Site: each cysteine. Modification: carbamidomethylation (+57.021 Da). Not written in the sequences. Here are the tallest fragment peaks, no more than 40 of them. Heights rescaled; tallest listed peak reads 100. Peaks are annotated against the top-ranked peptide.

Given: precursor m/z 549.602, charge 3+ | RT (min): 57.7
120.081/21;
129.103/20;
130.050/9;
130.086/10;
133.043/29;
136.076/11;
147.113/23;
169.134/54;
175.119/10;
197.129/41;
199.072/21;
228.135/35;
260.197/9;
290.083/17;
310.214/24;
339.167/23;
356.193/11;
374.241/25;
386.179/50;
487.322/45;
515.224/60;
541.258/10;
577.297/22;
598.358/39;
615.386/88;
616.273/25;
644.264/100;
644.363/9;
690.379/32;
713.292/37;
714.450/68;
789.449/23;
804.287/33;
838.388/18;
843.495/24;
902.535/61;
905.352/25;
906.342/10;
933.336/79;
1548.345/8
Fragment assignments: y1+ at 147.113, y2+ at 260.197, y3+ at 374.241, y4+ at 487.322, y5+ at 615.386, y6+ at 714.450, y7+ at 843.495, b3+ at 386.179, b4+ at 515.224, b5+ at 644.264, b6+ at 804.287, b7+ at 933.336, y1-H2O+ at 129.103, y1-NH3+ at 130.086, y5-NH3+ at 598.358, a5+ at 616.273, internal VQ at 228.135, internal EC at 290.083, internal QLN at 356.193, imm C(cam) at 133.043
Match: RNDEECEVQLNIK (confidence 99%)
Elemental formula: C66H111N21O26S
Backbone bonds with an ion: 10 of 12
From protein: B- and T-lymphocyte attenuator (Btla, Q32MV8)
Neutral mass: 1645.784 Da

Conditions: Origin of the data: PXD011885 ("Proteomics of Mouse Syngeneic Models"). Organism: Mus musculus. Sample conditions: strain: A20; tumor type: B cell lymphoma; extract: membrane-enriched fraction. Proteolysis: trypsin. Acquisition details: instrument Q Exactive, fragmentation HCD.